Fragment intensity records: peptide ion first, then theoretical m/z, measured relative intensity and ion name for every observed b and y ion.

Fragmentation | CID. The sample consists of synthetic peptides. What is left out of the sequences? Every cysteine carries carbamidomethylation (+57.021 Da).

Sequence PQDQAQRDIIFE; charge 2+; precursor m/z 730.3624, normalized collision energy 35
[226.12, 50][b2] [295.13, 300][y2] [341.15, 100][b3] [408.21, 60][y3] [412.70, 70][b7^2]
[460.75, 50][y7^2] [469.20, 250][b4] [470.22, 689][b8^2] [496.26, 20][y8^2] [521.30, 30][y4]
[526.76, 999][b9^2] [540.24, 380][b5] [560.29, 30][y9^2] [583.30, 779][b10^2] [636.32, 20][y5]
[656.84, 549][b11^2] [668.30, 70][b6] [681.84, 20][y11^2] [792.43, 100][y6] [824.40, 140][b7]
[920.48, 70][y7] [939.43, 170][b8] [991.52, 70][y8] [1052.51, 509][b9] [1119.58, 70][y9]
[1165.60, 789][b10] [1234.61, 110][y10] [1312.66, 30][b11]

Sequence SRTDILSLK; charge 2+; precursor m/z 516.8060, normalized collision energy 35
[147.11, 40][y1] [244.14, 40][b2] [260.20, 190][y2] [343.70, 20][b6^2] [345.19, 20][b3]
[347.23, 340][y3] [387.21, 80][b7^2] [395.24, 10][y7^2] [443.75, 40][b8^2] [460.31, 999][y4]
[473.29, 40][y8^2] [573.40, 849][y5] [686.38, 589][b6] [688.42, 50][y6] [773.42, 719][b7]
[789.47, 160][y7] [886.50, 749][b8]

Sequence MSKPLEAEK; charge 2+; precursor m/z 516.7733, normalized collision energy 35
[219.08, 20][b2] [347.19, 110][y3] [407.74, 290][y7^2] [451.25, 120][y8^2] [476.24, 20][y4]
[589.32, 30][y5] [686.37, 999][y6] [757.39, 20][b7] [814.47, 100][y7] [886.43, 60][b8]
[901.50, 110][y8]

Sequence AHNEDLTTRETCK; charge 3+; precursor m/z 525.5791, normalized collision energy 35
[209.10, 140][b2] [323.15, 10][b3] [347.17, 10][y5^2] [408.19, 10][y3] [448.22, 10][y7^2]
[504.76, 280][y8^2] [519.75, 60][b9^2] [562.27, 50][y9^2] [567.22, 80][b5] [584.27, 10][b10^2]
[626.80, 60][y10^2] [634.80, 10][b11^2] [680.30, 10][b6] [683.82, 999][y11^2] [714.81, 30][b12^2]
[752.35, 10][y12^2] [895.43, 10][y7]

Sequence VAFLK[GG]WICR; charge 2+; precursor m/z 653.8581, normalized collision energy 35
[318.18, 140][b3] [335.15, 270][y2] [430.24, 10][b6^2] [431.27, 60][b4] [438.73, 70][y5^2]
[448.23, 220][y3] [486.79, 50][b7^2] [495.27, 80][y6^2] [566.80, 50][b8^2] [568.81, 999][y7^2]
[604.32, 210][y8^2] [634.31, 789][y4] [673.40, 280][b5] [859.48, 160][b6] [876.45, 470][y5]
[972.57, 290][b7] [989.53, 140][y6] [1132.60, 130][b8] [1136.60, 60][y7]

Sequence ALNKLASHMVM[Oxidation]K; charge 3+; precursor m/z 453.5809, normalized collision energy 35
[147.11, 10][y1] [185.13, 90][b2] [294.15, 20][y2] [299.17, 20][b3] [331.16, 70][y5^2]
[374.68, 90][y6^2] [393.22, 40][y3] [410.20, 110][y7^2] [418.24, 50][b8^2] [427.27, 200][b4]
[466.74, 230][y8^2] [483.76, 20][b9^2] [524.26, 80][y4] [530.79, 50][y9^2] [533.30, 30][b10^2]
[540.35, 40][b5] [587.81, 999][y10^2] [606.82, 30][b11^2] [611.39, 20][b6] [644.35, 110][y11^2]
[661.32, 20][y5] [698.42, 10][b7] [748.35, 20][y6] [819.39, 30][y7]

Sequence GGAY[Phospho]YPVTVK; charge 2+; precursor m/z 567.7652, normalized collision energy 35
[186.09, 60][b3] [246.18, 60][y2] [347.23, 350][y3] [429.12, 450][b4] [446.30, 50][y4]
[475.23, 20][y7^2] [510.74, 999][y8^2] [539.25, 350][y9^2] [543.35, 709][y5] [592.18, 350][b5]
[689.23, 40][b6] [706.41, 699][y6] [788.30, 370][b7] [889.35, 70][b8] [949.44, 420][y7]
[988.42, 100][b9] [1020.48, 40][y8]

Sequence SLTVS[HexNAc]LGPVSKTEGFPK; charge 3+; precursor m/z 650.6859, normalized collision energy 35
[545.30, 10][y10^2] [573.81, 10][y11^2] [577.30, 90][y5] [775.41, 90][y13^2] [824.94, 30][y14^2]
[875.47, 999][y15^2]

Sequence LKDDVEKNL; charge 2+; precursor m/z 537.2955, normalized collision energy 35
[242.19, 220][b2] [246.14, 130][y2] [357.21, 190][b3] [374.24, 210][y3] [414.73, 50][b7^2]
[416.71, 10][y7^2] [472.24, 999][b4] [480.75, 809][y8^2] [503.28, 180][y4] [571.31, 170][b5]
[602.35, 190][y5] [700.35, 250][b6] [717.38, 180][y6] [828.45, 380][b7] [832.40, 749][y7]
[942.49, 30][b8] [960.50, 40][y8]

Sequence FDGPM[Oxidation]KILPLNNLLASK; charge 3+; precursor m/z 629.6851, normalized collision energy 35
[234.14, 20][y2] [263.10, 30][b2] [305.18, 40][y3] [380.22, 70][y7^2] [403.20, 80][b7^2]
[417.18, 20][b4] [418.27, 60][y4] [436.76, 110][y8^2] [459.74, 230][b8^2] [485.29, 999][y9^2]
[508.27, 90][b9^2] [531.35, 40][y5] [541.83, 200][y10^2] [564.21, 90][b5] [598.37, 20][y11^2]
[621.83, 90][b11^2] [645.39, 50][y6] [662.42, 10][y12^2] [678.85, 30][b12^2] [692.31, 30][b6]
[735.39, 60][b13^2] [759.44, 190][y7] [784.47, 50][y14^2] [791.94, 40][b14^2] [805.39, 160][b7]
[812.98, 200][y15^2] [827.46, 60][b15^2] [870.97, 50][b16^2] [872.52, 60][y8] [918.48, 320][b8]
[969.57, 709][y9] [1082.66, 10][y10]

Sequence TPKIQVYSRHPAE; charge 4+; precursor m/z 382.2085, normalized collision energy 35
[148.06, 60][y1] [316.15, 90][y3] [320.16, 10][y8^3] [334.21, 20][b6^2] [404.23, 240][b10^3]
[430.21, 30][y7^2] [436.58, 40][b11^3] [443.24, 70][y11^3] [460.26, 340][b12^3] [475.59, 999][y12^3]
[479.74, 40][y8^2] [537.31, 40][b9^2] [543.77, 20][y9^2] [568.35, 10][b5] [600.31, 30][y10^2]
[605.84, 80][b10^2]